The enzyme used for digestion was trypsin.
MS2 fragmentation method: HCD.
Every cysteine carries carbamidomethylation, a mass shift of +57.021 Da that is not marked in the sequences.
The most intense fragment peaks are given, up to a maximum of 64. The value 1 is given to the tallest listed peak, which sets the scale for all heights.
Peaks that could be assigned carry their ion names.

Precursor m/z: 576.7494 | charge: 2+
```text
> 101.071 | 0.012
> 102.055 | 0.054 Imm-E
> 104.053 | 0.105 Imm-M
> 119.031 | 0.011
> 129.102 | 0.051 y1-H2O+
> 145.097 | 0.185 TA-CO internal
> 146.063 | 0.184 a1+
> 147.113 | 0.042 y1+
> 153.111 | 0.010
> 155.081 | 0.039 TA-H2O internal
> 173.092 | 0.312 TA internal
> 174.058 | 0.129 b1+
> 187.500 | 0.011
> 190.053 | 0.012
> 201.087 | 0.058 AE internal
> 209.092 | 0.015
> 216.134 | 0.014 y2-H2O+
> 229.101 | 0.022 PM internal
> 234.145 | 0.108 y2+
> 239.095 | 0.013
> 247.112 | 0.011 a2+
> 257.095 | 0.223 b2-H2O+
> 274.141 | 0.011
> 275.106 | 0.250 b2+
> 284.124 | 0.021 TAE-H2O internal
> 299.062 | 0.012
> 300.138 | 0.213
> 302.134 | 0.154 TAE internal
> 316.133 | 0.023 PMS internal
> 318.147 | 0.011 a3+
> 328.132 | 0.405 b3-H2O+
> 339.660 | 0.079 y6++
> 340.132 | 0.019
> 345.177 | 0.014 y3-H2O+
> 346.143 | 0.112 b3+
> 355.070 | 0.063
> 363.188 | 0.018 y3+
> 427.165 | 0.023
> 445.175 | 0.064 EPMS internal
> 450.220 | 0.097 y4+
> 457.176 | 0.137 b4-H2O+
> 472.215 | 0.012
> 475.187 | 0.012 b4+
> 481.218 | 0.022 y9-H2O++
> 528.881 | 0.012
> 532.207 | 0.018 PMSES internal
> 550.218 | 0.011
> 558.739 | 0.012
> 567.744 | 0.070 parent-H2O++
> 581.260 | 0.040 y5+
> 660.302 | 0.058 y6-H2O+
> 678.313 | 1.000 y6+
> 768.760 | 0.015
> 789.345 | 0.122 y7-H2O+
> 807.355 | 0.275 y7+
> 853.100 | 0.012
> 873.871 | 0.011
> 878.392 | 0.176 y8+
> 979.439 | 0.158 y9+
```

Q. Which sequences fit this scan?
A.
* [Acetyl]-MTAEPMSESK 0.99

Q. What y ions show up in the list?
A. y1, y2, y3, y4, y5, y6, y7, y8 and y9.

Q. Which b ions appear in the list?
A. b1, b2, b3 and b4.

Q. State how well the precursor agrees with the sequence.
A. The error is +0.3 ppm relative to the theoretical m/z of 576.7492.

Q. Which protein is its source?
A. Transcriptional regulator ATRX (ATRX, P46100), residues 1 to 10.